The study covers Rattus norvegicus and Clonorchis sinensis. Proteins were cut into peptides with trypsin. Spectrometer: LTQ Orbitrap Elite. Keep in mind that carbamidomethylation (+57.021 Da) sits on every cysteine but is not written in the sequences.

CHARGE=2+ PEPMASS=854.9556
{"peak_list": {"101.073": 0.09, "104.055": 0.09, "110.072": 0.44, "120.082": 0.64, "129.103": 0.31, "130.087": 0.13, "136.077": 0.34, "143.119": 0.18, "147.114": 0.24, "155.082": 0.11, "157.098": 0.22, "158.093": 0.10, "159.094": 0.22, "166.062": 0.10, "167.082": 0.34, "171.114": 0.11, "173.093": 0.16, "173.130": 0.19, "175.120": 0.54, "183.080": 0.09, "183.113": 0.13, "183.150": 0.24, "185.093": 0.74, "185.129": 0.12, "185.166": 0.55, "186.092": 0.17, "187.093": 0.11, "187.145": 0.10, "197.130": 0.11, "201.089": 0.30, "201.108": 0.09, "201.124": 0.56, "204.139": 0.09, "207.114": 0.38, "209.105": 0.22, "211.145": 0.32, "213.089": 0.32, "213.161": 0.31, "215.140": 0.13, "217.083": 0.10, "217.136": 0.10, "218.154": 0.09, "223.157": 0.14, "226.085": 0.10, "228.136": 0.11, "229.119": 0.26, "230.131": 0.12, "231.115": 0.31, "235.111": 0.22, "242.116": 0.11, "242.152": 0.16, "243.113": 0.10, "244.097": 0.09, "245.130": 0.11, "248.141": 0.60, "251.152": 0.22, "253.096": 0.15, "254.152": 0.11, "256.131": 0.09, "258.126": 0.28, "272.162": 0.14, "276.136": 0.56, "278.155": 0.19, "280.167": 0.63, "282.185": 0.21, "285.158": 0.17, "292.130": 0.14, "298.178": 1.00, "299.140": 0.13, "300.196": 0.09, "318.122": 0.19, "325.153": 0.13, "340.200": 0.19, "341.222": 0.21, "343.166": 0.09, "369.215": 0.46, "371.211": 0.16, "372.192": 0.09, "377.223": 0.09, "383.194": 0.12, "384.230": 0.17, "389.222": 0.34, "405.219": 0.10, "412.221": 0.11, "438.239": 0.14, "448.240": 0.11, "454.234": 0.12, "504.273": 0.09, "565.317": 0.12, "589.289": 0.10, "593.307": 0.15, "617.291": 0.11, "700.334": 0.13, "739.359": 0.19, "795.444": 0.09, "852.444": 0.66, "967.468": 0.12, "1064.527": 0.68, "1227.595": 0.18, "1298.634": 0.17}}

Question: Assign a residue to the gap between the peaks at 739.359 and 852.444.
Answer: Spacing 113.085 -> leucine or isoleucine (L/I), residue mass 113.084.

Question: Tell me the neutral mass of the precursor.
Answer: 1707.897 Da, calculated as (m/z − 1.00728) × 2.

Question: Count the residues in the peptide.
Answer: Its length is 15 residues.

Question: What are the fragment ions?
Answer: y1 175.120 | y3 448.240 | y6 739.359 | y7 852.444 | y8 967.468 | y9 1064.527 | y10 1227.595 | y11 1298.634 | b2 211.145 | b3 298.178 | y1-NH3 158.093 | y2-NH3 318.122 | b3-H2O 280.167 | a2 183.150 | int. IGA 242.152 | int. SLA-H2O 254.152 | int. SLA 272.162 | int. GAY 292.130 | int. PSLA 369.215 | int. PDIG 383.194 | int. IGAY 405.219 | int. PDIGA 454.234 | imm(Y) 136.077

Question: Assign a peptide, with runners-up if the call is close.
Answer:
1) IPSLAYPDIGAYICR (prob. 99%)

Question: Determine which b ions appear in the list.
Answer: b2 and b3.

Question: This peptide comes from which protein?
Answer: Basement membrane-specific heparan sulfate proteoglycan core protein (CLF_107840, G7YR25, Clonorchis sinensis), residues 340 to 354 (other genes whose proteins hold it: 1).

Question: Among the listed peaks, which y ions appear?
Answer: y1, y3, y6, y7, y8, y9, y10 and y11.

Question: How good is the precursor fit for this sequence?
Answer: Calculated m/z 854.9400 implies an error of +18.3 ppm.